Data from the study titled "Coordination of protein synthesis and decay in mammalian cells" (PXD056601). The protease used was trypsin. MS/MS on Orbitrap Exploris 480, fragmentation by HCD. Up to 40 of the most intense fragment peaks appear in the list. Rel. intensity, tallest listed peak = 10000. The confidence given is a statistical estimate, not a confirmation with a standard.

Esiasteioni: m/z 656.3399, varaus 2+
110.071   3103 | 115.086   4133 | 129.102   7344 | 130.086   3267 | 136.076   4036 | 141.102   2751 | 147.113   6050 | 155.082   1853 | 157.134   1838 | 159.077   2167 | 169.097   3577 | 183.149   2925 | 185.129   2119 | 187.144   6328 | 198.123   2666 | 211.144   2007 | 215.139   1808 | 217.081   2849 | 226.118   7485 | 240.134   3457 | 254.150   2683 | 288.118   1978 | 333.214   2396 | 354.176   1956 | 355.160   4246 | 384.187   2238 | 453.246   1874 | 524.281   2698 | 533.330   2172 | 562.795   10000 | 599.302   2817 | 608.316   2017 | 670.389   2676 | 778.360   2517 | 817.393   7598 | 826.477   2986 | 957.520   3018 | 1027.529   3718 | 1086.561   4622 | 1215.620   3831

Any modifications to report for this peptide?
No modification to report.

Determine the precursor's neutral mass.
First m/z − 1.00728, then × 2: 1310.665 Da.

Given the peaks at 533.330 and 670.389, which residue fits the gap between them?
Spacing 137.059 -> histidine (H), residue mass 137.059.

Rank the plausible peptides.
PQEMGVHTVSVK
Est. probability: 0.99

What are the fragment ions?
147.11: y1, 333.21: y3, 533.33: y5, 670.39: y6, 826.48: y8, 957.52: y9, 1086.56: y10, 226.12: b2, 355.16: b3, 129.10: y1-H2O, 130.09: y1-NH3, 599.30: y11-NH3(2+), 198.12: a2, 110.07: Imm-H

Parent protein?
Filamin-B (Flnb, Q80X90), residues 2159 to 2170.

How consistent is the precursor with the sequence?
By calculation the m/z is 656.3399, which means an error of 0.0 ppm.

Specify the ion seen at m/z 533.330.
The peak at m/z 533.330 comes from y5, that is, the last 5 residues (TVSVK), charge 1+.

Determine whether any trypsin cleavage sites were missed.
Missed sites: 0.